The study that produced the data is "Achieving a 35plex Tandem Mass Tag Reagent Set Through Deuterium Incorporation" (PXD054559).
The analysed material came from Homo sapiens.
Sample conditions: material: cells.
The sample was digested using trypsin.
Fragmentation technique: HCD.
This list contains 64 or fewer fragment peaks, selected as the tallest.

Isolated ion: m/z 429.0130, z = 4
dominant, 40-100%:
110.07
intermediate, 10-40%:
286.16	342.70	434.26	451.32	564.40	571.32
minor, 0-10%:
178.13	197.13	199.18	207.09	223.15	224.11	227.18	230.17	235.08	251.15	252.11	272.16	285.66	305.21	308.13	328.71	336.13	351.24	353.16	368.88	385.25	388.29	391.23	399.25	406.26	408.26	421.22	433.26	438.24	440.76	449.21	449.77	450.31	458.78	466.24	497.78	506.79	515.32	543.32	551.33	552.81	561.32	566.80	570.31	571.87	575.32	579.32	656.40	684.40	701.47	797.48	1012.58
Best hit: (tmtpro)-EHLLTNHLK(tmtpro)
Chance of being right: 0.99
Lower-ranked matches: none found
Modified residues: a TMTpro tag on the N-terminus and a TMTpro tag on K9
Chemical formula: C65[13C]14H131N17[15N]4O20
Theoretical neutral mass: 1712.0230 Da
Mass error: -0.1 ppm
Share of listed intensity explained: 88%
Bond coverage: 8 of 8
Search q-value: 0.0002
Protein match: RNA-binding protein RO60 (RO60, P10155)
Observed mass: 1712.023 Da
Residues the ladder does not order: none
Peaks accounted for:
ion	m/z
immonium H	110.07
int. LL-CO	199.18
int. HL-CO	223.15
int. NH-CO	224.11
int. LL	227.18
int. HL	251.15
int. NH	252.11
b2^2+	286.16
whole tag	305.21
b3^2+	342.70
y3^2+	351.24
int. TNH	353.16
b4^2+	399.25
a1	406.26
y4^2+	408.26
b1	434.26
b5-H2O^2+	440.76
b5^2+	449.77
y1	451.32
y5^2+	458.78
int. LTNH	466.24
b6-H2O^2+	497.78
b6^2+	506.79
y6^2+	515.32
a2	543.32
y2	564.40
b7-NH3^2+	566.80
b2	571.32
y7^2+	571.87
b7^2+	575.32
a3	656.40
b3	684.40
y3	701.47
b4	797.48
b6	1012.58